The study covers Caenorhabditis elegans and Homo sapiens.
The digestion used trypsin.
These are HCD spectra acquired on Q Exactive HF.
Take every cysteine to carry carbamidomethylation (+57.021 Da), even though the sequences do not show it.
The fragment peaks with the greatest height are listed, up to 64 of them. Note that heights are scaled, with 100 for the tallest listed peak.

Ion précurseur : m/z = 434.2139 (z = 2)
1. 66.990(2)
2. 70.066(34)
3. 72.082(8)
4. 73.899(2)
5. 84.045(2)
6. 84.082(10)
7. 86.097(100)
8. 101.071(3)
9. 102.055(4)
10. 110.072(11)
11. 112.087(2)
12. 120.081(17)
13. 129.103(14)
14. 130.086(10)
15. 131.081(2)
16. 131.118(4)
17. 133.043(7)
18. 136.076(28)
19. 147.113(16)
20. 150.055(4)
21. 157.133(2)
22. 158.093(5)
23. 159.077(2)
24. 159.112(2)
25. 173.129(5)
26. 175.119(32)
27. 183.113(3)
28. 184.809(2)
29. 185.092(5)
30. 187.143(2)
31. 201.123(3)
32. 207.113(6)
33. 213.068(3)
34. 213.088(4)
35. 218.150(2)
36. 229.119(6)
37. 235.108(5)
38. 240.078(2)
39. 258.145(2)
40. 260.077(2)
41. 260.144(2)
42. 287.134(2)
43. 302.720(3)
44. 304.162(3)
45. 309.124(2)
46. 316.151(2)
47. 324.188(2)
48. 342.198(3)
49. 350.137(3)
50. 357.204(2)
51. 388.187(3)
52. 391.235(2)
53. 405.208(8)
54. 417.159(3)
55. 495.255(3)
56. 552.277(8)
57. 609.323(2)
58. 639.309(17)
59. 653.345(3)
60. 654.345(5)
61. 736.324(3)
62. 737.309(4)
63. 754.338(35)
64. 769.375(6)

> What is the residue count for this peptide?
7 residues in total.

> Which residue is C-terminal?
Arginine (R).

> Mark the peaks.
175.12: y1
304.16: y2
405.21: y3
552.28: y4
639.31: y5
754.34: y6
229.12: b2
316.15: b3
158.09: y1-17
287.13: y2-17
388.19: y3-17
736.32: y6-18
737.31: y6-17
201.12: a2
207.11: internal SF-28
235.11: internal SF
350.14: internal N(+0.98)SF
84.05: imm(E-18)
86.10: imm(L/I)
102.06: imm(E)
112.09: imm(R-17)
120.08: imm(F)

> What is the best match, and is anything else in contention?
LN(+0.98)SFTER (99%)

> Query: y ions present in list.
y1, y2, y3, y4, y5 and y6.

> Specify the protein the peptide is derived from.
Cytochrome b-c1 complex subunit 1, mitochondrial (ucr-1, P98080, Caenorhabditis elegans), residues 110 to 116.

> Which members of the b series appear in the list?
b2 and b3.